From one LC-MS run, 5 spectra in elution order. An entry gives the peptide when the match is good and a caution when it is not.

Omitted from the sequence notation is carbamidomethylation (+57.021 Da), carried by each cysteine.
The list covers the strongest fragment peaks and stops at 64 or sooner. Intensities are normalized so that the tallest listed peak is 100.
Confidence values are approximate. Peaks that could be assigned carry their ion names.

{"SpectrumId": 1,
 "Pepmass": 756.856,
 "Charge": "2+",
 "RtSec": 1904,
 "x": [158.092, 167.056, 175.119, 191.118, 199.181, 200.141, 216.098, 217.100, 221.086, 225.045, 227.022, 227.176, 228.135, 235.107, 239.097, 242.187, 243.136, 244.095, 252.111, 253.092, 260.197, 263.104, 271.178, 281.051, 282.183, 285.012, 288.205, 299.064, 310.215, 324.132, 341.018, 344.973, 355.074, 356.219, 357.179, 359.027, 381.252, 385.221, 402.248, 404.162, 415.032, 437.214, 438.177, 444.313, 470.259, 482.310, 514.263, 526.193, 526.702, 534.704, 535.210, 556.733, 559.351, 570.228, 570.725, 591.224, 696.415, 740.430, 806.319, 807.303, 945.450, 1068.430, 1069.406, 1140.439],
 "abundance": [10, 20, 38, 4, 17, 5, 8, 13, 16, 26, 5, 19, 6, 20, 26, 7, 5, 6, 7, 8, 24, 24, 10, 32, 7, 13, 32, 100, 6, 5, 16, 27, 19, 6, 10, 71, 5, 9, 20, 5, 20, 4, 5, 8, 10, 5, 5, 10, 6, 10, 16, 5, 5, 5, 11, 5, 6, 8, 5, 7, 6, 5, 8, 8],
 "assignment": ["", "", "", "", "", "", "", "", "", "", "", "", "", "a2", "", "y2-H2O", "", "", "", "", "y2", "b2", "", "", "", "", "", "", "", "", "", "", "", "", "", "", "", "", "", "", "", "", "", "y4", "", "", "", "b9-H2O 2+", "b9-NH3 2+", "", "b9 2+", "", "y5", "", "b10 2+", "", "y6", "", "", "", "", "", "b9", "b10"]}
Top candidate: FDTN(+0.98)SHNHDALLK, probability 50%; else FDTNSHN(+0.98)HDALLK, probability 50%
Precursor neutral mass: 1511.697 Da

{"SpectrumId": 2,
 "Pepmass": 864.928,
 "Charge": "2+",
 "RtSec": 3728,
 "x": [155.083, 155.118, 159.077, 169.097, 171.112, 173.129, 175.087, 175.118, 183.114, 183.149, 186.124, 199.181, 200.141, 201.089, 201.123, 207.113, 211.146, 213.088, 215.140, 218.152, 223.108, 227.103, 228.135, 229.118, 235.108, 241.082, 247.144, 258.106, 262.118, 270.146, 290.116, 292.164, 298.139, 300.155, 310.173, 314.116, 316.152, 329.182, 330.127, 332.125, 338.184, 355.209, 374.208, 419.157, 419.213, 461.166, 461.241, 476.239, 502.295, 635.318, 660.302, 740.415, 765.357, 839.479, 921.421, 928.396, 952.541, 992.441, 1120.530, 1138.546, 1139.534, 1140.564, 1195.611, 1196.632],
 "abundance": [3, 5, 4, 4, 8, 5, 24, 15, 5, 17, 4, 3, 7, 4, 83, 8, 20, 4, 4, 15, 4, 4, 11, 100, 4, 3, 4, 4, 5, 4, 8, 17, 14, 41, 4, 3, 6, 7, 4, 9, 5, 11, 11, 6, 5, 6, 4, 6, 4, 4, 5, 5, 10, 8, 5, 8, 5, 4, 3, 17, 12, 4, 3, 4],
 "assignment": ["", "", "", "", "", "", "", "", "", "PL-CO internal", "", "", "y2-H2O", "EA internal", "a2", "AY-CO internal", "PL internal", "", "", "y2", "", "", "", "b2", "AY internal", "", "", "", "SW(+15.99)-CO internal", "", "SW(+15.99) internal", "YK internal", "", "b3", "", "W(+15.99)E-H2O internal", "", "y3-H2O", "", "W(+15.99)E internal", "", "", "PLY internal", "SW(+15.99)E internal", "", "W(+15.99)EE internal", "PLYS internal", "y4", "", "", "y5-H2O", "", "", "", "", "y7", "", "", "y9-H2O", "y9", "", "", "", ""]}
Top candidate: DLAYKPLYSW(+15.99)EEAK, probability 35%
Precursor neutral mass: 1727.841 Da

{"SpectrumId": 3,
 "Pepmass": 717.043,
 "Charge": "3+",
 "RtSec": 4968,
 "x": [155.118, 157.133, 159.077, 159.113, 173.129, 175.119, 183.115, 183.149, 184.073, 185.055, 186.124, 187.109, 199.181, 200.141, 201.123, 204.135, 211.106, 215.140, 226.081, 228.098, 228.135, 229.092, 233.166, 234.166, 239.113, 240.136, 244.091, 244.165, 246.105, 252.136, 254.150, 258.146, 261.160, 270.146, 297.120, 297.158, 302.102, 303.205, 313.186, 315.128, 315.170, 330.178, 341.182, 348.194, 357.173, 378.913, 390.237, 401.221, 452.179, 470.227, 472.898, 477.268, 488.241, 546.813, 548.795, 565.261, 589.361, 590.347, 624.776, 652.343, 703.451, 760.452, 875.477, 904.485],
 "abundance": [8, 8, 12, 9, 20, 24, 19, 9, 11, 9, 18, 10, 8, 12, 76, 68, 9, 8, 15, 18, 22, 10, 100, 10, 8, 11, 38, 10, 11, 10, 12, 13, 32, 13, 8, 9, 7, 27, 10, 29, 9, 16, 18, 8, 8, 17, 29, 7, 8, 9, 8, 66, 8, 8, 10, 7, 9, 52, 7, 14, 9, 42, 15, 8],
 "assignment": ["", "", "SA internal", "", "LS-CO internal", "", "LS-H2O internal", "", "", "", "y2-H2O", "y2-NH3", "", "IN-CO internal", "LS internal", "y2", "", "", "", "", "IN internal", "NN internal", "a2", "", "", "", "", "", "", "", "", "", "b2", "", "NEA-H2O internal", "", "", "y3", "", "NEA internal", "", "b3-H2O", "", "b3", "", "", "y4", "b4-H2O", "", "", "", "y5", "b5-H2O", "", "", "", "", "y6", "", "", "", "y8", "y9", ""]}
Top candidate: FLSASINEALNNN(+0.98)GILSSVGK, probability 85%
Mods: deamidation on N13 | Precursor neutral mass: 2148.107 Da

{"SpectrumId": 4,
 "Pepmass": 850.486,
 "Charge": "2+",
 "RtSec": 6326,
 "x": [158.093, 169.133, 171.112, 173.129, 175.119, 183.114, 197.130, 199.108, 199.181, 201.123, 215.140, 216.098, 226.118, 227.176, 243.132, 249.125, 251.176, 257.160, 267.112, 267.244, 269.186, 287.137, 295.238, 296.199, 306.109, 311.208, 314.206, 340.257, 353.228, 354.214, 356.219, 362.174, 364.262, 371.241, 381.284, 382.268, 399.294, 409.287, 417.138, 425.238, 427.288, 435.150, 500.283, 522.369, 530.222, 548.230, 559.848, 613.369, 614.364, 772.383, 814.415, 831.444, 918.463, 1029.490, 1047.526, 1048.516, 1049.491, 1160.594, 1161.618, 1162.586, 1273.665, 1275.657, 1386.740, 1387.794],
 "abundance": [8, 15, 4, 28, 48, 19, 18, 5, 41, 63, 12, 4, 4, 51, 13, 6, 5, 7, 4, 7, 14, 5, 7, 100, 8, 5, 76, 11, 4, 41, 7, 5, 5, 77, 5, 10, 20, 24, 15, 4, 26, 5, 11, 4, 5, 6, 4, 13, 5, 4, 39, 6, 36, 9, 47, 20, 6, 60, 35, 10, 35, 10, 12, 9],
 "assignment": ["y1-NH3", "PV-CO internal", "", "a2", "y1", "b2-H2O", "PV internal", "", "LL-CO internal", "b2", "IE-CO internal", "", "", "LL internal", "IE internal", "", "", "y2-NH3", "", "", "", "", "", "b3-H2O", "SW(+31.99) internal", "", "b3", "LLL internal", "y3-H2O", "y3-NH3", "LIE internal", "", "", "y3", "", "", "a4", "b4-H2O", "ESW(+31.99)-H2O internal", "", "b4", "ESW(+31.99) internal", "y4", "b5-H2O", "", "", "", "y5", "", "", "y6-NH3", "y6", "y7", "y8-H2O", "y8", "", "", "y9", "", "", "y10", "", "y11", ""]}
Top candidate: ISLLLIESW(+31.99)LEPVR, probability 90%
Mods: dioxidation on W9 | Precursor neutral mass: 1698.957 Da

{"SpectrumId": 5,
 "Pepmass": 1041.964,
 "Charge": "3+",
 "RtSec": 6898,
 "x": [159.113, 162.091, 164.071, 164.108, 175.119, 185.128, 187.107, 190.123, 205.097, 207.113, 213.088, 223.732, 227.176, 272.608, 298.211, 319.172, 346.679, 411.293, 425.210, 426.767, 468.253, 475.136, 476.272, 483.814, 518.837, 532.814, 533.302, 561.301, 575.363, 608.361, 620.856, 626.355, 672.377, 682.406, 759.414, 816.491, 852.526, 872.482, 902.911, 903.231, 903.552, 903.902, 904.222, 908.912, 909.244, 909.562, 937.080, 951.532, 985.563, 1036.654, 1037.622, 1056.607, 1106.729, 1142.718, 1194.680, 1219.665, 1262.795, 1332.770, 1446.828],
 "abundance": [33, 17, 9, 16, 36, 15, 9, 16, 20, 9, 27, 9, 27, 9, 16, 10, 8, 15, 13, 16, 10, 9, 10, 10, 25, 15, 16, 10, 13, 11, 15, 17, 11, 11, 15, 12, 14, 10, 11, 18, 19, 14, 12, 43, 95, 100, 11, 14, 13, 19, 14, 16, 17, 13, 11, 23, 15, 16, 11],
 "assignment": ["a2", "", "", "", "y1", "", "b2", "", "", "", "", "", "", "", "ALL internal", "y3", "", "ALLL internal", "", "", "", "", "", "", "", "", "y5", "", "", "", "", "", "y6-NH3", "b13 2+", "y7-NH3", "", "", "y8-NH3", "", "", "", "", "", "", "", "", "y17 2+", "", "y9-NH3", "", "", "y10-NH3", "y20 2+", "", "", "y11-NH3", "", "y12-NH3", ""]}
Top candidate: SVPDPSTRALLLLALLILYALLSRLTGSR via the M+1 peak, probability 90%
Mods: none | From protein: Voltage-gated monoatomic cation channel TMEM109 (TMEM109, Q9BVC6) | Location: 178-206 | Precursor neutral mass: 3122.870 Da (M+1 peak)

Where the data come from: Taxon: Homo sapiens. The sample: material: chorionic villus. Digestion protease: trypsin. Spectra from Q Exactive.